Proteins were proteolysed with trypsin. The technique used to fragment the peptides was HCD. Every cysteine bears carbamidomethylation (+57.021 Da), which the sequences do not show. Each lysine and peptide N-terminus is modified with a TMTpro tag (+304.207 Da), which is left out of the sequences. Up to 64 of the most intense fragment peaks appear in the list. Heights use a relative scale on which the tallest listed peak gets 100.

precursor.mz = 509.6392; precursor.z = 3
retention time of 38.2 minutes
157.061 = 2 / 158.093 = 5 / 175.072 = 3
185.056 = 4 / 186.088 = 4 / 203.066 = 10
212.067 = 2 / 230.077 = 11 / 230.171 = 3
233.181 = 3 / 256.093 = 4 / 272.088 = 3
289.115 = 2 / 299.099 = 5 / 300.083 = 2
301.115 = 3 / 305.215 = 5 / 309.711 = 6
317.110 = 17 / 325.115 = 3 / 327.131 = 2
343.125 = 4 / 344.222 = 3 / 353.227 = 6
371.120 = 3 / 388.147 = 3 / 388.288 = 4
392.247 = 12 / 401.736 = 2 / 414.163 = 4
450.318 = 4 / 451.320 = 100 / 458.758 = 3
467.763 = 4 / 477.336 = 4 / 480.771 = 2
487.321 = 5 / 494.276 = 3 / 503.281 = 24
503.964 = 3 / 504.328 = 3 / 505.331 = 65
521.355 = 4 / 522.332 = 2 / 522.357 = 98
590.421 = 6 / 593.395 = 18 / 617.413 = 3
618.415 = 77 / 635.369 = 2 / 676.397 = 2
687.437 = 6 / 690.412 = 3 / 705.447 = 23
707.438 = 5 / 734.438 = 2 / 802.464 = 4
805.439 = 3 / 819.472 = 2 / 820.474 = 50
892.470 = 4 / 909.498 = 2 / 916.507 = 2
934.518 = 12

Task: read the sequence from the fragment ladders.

Converting the precursor at m/z 509.6392 (3+) to neutral mass gives 1525.896 Da.

Series: y; read from: C-terminus; start: water plus a proton (19.018):
y1 451.320: +432.302 = K(+304.21)
y2 522.357: +71.037 = A
y3 593.395: +71.038 = A
y4 707.438: +114.043 = N
y6 909.498: +202.060 = possibly A + M, or D + S (order not shown)
Subtracting the last y ion from MH+: 617.41 = a stretch that the mass alone does not identify

Here is the b series, read from the N-terminus and starting from a proton (1.007):
b1 392.247: +391.240 = S with the terminal +304.21
b2 505.331: +113.084 = L/I
b3 618.415: +113.084 = L/I
b4 705.447: +87.032 = S
b5 820.474: +115.027 = D
b6 934.518: +114.044 = N
MH+ less water exceeds the last b ion by 574.37, corresponding to a stretch that the mass alone does not identify

Spectrum assigned to SLISDNAAK (calc. 1525.896 Da). Telling L from I takes more than these masses.

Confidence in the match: secure
Peak labels:
mz,ion
158.093,internal NA-CO
175.072,internal SD-CO
185.056,internal SD-H2O
186.088,internal NA
203.066,internal SD
230.077,internal DN
299.099,internal SDN-H2O
301.115,internal DNA
305.215,tag ion
317.110,internal SDN
388.147,internal SDNA
392.247,b_1
451.320,y_1
477.336,a_2
487.321,b_2-H2O
503.281,y_7-NH3++
503.964,parent-NH3+++
505.331,b_2
522.357,y_2
590.421,a_3
593.395,y_3
618.415,b_3
687.437,b_4-H2O
690.412,y_4-NH3
705.447,b_4
707.438,y_4
802.464,b_5-H2O
805.439,y_5-NH3
820.474,b_5
892.470,y_6-NH3
909.498,y_6
916.507,b_6-H2O
934.518,b_6